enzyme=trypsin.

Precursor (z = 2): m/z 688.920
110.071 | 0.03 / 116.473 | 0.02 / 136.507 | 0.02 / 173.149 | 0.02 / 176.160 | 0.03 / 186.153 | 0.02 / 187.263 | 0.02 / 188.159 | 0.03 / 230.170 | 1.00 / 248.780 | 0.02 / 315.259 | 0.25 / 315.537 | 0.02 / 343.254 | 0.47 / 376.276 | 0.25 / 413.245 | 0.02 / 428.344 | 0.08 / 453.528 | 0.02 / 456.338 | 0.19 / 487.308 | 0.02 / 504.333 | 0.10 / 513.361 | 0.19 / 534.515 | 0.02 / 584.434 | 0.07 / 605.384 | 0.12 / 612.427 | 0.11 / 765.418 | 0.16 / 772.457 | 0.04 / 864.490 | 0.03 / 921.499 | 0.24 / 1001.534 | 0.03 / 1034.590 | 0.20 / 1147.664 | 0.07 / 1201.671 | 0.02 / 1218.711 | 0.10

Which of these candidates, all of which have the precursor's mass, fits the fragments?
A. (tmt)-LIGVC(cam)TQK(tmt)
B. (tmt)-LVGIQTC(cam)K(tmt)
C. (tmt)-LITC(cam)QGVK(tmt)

Choose A, (tmt)-LIGVC(cam)TQK(tmt). In terms of matched b and y ions, the counts are 12 for A, 5 for B and 5 for C.

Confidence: near certain, 99%
Peak annotations: tag ion = 230.170, b1 = 343.254, a1 = 315.259, y1 = 376.276, y6 = 921.499, y7 = 1034.590, b2 = 456.338, b3 = 513.361, y4 = 765.418, y3 = 605.384, b4 = 612.427, y2 = 504.333, a2 = 428.344, a4 = 584.434, b5 = 772.457, y5 = 864.490, y2-NH3 = 487.308